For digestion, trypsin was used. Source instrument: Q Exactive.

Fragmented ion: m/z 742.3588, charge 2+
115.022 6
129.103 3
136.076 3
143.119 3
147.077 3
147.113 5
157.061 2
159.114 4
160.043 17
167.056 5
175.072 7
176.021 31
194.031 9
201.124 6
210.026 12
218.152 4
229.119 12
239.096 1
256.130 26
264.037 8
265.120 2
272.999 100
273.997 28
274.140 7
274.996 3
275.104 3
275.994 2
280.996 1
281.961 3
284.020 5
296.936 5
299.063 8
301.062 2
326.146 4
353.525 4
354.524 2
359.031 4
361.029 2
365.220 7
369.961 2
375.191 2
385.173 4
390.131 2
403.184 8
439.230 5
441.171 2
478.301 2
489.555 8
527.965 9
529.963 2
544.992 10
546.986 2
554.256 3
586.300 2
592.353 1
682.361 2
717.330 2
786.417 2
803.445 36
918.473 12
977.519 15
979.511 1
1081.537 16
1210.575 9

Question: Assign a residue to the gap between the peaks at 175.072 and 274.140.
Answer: They sit 99.068 apart, and that matches valine (V) (residue mass 99.068).

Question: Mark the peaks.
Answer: 147.113: y1 +K, 218.152: y2 +A, 365.220: y3 +F, 478.301: y4 +I, 592.353: y5 +N, 803.445: y7 +PN, 918.473: y8 +D, 1081.537: y9 +Y, 1210.575: y10 +E, 175.072: b2 +SS, 274.140: b3 +V, 403.184: b4 +E, 129.103: y1-H2O, 201.124: y2-NH3, 786.417: y7-NH3, 157.061: b2-H2O, 256.130: b3-H2O, 385.173: b4-H2O, 147.077: a2, 375.191: a4, 326.146: internal-PNN, 439.230: internal-PNNI, 586.300: internal-PNNIF, 136.076: imm(Y)

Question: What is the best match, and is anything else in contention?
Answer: SSVEYDPNNIFAK 99%

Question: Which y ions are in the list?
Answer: y1, y2, y3, y4, y5, y7, y8, y9 and y10.